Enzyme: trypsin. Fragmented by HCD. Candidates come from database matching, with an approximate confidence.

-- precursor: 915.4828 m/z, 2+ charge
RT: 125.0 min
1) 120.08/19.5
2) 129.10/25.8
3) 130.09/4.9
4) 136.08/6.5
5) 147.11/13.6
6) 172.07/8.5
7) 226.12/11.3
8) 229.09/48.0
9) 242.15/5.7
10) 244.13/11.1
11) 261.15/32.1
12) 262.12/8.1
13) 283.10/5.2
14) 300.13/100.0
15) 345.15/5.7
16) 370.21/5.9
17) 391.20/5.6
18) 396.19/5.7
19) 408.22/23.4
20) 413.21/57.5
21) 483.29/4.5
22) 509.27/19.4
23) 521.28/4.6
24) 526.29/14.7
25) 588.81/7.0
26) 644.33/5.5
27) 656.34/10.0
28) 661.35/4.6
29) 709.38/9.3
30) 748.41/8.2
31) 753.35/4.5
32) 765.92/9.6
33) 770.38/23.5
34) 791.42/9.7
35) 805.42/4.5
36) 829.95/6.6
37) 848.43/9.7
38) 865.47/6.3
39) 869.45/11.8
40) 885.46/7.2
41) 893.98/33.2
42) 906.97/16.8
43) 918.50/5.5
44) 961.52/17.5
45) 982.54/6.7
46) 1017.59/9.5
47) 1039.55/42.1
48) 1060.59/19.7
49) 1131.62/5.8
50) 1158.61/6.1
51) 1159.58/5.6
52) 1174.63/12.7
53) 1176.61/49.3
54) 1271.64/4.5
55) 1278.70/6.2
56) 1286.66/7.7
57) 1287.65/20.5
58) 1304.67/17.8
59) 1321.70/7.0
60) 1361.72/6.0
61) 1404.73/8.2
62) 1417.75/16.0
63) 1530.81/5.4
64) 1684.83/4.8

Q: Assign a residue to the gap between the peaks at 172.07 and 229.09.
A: Peak-to-peak difference 57.02; matches glycine (G), residue mass 57.02.

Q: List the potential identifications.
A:
#1 [Carbamyl]-GAGALLQHGLVNFTFNK (prob. 99%)

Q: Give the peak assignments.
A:
m/z 120.08: imm(F)
m/z 129.10: y1-H2O
m/z 130.09: y1-NH3
m/z 147.11: y1
m/z 172.07: b2
m/z 229.09: b3
m/z 242.15: internal LQ
m/z 244.13: y2-NH3
m/z 261.15: y2
m/z 262.12: internal NF
m/z 300.13: b4
m/z 391.20: y3-NH3
m/z 408.22: y3
m/z 413.21: b5
m/z 509.27: y4
m/z 526.29: b6
m/z 588.81: y10++
m/z 644.33: y11-NH3++
m/z 656.34: y5
m/z 661.35: b13++
m/z 709.38: y12++
m/z 753.35: y6-NH3
m/z 765.92: y13++
m/z 770.38: y6
m/z 791.42: b8
m/z 829.95: y15++
m/z 848.43: b9
m/z 865.47: y16++
m/z 869.45: y7
m/z 906.97: parent-NH3++
m/z 961.52: b10
m/z 982.54: y8
m/z 1039.55: y9
m/z 1060.59: b11
m/z 1158.61: y10-H2O
m/z 1159.58: y10-NH3
m/z 1174.63: b12
m/z 1176.61: y10
m/z 1286.66: y11-H2O
m/z 1287.65: y11-NH3
m/z 1304.67: y11
m/z 1321.70: b13
m/z 1404.73: b14-H2O
m/z 1417.75: y12